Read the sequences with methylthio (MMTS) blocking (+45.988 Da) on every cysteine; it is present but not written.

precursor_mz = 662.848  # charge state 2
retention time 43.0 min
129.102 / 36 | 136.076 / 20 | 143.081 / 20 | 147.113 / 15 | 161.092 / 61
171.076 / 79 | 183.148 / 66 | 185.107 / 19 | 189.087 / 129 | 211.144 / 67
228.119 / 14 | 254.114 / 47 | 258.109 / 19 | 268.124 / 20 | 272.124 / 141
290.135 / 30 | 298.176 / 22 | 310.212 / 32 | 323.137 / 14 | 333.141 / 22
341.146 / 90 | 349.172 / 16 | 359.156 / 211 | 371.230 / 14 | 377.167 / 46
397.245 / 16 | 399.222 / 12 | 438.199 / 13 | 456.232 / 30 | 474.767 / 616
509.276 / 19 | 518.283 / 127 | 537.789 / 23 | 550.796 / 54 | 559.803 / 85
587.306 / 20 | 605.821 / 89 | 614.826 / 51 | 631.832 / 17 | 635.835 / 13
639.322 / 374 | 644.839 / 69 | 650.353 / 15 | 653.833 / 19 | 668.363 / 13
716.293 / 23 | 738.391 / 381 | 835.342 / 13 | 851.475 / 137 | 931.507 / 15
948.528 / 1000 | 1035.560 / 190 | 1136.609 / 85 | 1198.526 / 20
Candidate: TSTSMTATQRIK
Conf.: more likely than not
Neutral mass: 1323.681 Da
Fragment annotation:
129.102 / 36 [y1-H2O+] | 136.076 / 20 [unknown] | 143.081 / 20 [unknown] | 147.113 / 15 [y1+] | 161.092 / 61 [a2+]
171.076 / 79 [b2-H2O+] | 183.148 / 66 [unknown] | 185.107 / 19 [unknown] | 189.087 / 129 [b2+] | 211.144 / 67 [unknown]
228.119 / 14 [unknown] | 254.114 / 47 [unknown] | 258.109 / 19 [unknown] | 268.124 / 20 [unknown] | 272.124 / 141 [b3-H2O+]
290.135 / 30 [b3+] | 298.176 / 22 [unknown] | 310.212 / 32 [unknown] | 323.137 / 14 [unknown] | 333.141 / 22 [unknown]
341.146 / 90 [unknown] | 349.172 / 16 [a4+] | 359.156 / 211 [b4-H2O+] | 371.230 / 14 [unknown] | 377.167 / 46 [b4+]
397.245 / 16 [unknown] | 399.222 / 12 [unknown] | 438.199 / 13 [unknown] | 456.232 / 30 [unknown] | 474.767 / 616 [y8++]
509.276 / 19 [y9-H2O++] | 518.283 / 127 [y9++] | 537.789 / 23 [unknown] | 550.796 / 54 [unknown] | 559.803 / 85 [y10-H2O++]
587.306 / 20 [unknown] | 605.821 / 89 [unknown] | 614.826 / 51 [unknown] | 631.832 / 17 [unknown] | 635.835 / 13 [unknown]
639.322 / 374 [unknown] | 644.839 / 69 [unknown] | 650.353 / 15 [unknown] | 653.833 / 19 [unknown] | 668.363 / 13 [unknown]
716.293 / 23 [unknown] | 738.391 / 381 [unknown] | 835.342 / 13 [unknown] | 851.475 / 137 [unknown] | 931.507 / 15 [y8-NH3+]
948.528 / 1000 [y8+] | 1035.560 / 190 [y9+] | 1136.609 / 85 [y10+] | 1198.526 / 20 [unknown]

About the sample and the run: The analysed material came from Paramecium triaurelia. The sample: strain: 51; material: whole cells; time: about 1.5 h before onset of autogamy; extract: anti-FLAG immunoprecipitation. The proteins underwent trypsin digestion. The experiment used LTQ Orbitrap Elite as its mass spectrometer.